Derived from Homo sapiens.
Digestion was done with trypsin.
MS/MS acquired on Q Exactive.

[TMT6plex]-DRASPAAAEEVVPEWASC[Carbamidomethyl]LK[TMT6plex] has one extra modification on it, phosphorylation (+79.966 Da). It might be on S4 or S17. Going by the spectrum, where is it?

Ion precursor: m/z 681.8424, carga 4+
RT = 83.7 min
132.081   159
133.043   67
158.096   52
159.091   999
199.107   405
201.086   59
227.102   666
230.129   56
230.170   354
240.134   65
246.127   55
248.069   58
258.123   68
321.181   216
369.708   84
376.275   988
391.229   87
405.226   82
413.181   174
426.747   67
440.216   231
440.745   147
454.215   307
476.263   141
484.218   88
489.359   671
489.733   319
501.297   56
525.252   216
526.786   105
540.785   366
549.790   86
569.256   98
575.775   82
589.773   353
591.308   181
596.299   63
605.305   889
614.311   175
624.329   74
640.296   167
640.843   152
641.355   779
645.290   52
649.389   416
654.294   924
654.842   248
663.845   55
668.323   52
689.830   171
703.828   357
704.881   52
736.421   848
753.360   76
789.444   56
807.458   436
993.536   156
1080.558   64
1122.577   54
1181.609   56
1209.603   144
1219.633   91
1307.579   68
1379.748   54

b10++ at 654.294, y4 at 736.421 and y5 at 807.458 can be matched with the modification on S4, but not with it on S17. The modified residue is S4: [TMT6plex]-DRAS[Phospho]PAAAEEVVPEWASC[Carbamidomethyl]LK[TMT6plex].

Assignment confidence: near certain
Assigned peaks: 376.28 (y1), 489.36 (y2), 649.39 (y3), 736.42 (y4), 807.46 (y5), 993.54 (y6), 1122.58 (y7), 1219.63 (y8), 501.30 (b2), 454.22 (b6++), 489.73 (b7++), 525.25 (b8++), 589.77 (b9++), 1307.58 (b10), 654.29 (b10++), 703.83 (b11++), 753.36 (b12++), 789.44 (y5-H2O), 641.36 (b4-H3PO4), 321.18 (b4-H3PO4++), 369.71 (b5-H3PO4++), 405.23 (b6-H3PO4++), 440.75 (b7-H3PO4++), 476.26 (b8-H3PO4++), 1080.56 (b9-H3PO4), 540.79 (b9-H3PO4++), 1209.60 (b10-H3PO4), 605.31 (b10-H3PO4++), 645.29 (b10-H2O++), 654.84 (b11-H3PO4++), 199.11 (int(PE-CO)), 201.09 (int(AE)), 227.10 (int(PE)), 230.13 (int(WA-CO)), 240.13 (int(PAA)), 248.07 (int(SC[Carbamidomethyl])), 258.12 (int(WA)), 413.18 (int(PEW)), 440.22 (int(PAAAE)), 484.22 (int(PEWA)), 569.26 (int(PAAAEE)), 133.04 (C(cam) immonium), 159.09 (W immonium), 230.17 (cleaved tag)